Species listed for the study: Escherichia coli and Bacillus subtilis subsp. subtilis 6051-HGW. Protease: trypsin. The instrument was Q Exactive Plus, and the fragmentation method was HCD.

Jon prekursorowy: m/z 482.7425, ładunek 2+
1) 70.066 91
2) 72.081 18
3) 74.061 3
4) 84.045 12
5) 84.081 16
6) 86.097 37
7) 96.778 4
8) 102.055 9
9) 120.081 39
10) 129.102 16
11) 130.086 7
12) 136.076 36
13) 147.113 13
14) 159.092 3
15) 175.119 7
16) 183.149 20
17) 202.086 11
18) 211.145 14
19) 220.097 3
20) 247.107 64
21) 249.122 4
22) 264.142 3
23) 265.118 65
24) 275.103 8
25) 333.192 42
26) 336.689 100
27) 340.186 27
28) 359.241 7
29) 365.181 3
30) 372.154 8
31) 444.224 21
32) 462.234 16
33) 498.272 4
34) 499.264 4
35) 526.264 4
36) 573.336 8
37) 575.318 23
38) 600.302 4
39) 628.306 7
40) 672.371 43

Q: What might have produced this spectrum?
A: EYPLEWK
Chance of being right: 99%

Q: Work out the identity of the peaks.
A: 70.066 Imm-P, 84.045 Imm-E-H2O, 84.081 Imm-K-NH3, 86.097 Imm-L/I, 102.055 a1, 129.102 y1-H2O, 130.086 y1-NH3, 136.076 Imm-Y, 147.113 y1, 159.092 Imm-W, 183.149 internal PL-CO, 211.145 internal PL, 265.118 a2, 275.103 b2-H2O, 333.192 y2, 336.689 y5^2, 340.186 internal PLE, 372.154 b3-H2O, 444.224 y3-H2O, 462.234 y3, 526.264 internal PLEW, 575.318 y4, 672.371 y5

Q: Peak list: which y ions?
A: y1, y2, y3, y4 and y5.